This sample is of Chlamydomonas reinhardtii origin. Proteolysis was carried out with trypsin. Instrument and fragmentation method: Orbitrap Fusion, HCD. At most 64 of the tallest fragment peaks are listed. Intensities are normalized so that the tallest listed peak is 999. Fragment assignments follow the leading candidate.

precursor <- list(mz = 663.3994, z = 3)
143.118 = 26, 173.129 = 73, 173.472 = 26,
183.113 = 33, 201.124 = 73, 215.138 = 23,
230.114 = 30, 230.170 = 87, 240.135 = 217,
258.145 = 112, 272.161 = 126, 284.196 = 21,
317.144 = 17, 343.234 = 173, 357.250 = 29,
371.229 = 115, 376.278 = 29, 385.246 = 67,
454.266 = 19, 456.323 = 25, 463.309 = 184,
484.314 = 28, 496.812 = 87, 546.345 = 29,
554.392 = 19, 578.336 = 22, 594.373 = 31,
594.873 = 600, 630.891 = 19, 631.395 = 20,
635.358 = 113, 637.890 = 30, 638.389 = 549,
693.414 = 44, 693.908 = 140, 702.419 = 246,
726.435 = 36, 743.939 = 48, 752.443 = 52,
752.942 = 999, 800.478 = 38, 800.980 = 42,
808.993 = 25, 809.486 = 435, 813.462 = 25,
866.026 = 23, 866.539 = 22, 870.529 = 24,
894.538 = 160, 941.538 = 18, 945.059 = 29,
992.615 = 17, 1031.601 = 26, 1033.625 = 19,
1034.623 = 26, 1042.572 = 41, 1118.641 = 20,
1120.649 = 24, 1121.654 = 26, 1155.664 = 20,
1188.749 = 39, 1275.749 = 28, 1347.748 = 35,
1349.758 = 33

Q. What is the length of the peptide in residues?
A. Residue count: 15.

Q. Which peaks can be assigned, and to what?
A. y1 +K(tmt) at 376.278 | y2 +S at 463.309 | y3 +D at 578.336 | y4 +G at 635.358 | y5 +K(tmt) at 992.615 | y5(2+) at 496.812 | y6(2+) +V at 546.345 | y7 +P at 1188.749 | y7(2+) at 594.873 | y8(2+) +S at 638.389 | y9(2+) +Q at 702.419 | y10(2+) +T at 752.942 | y11(2+) +I at 809.486 | y12(2+) +L at 866.026 | y13(2+) +G at 894.538 | y14(2+) +T at 945.059 | b2 +VT at 201.124 | b3 +G at 258.145 | b4 +L at 371.229 | b5 +I at 484.314 | y9-H2O(2+) at 693.414 | y9-NH3(2+) at 693.908 | y10-H2O(2+) at 743.939 | y11-H2O(2+) at 800.478 | b2-H2O at 183.113 | b3-H2O at 240.135 | a2 at 173.129 | a4 at 343.234 | internal IT at 215.138 | internal TQ at 230.114 | internal TGL at 272.161 | internal GLI at 284.196 | internal TQS at 317.144 | internal TGLI at 385.246 | internal PVK(tmt)GD at 726.435 | whole tag at 230.170 | y11-H2O(2+) 13C at 800.980

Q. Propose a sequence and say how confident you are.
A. {"VTGLITQSPVK(tmt)GDSK(tmt)": "99%"}

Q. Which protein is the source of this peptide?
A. Fibrocystin-L (CHLRE_07g340450v5, A0A2K3DKH4), residues 2854 to 2868.

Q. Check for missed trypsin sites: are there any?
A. Cleavage was missed after K11, for a total of 1.

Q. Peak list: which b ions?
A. b2, b3, b4 and b5.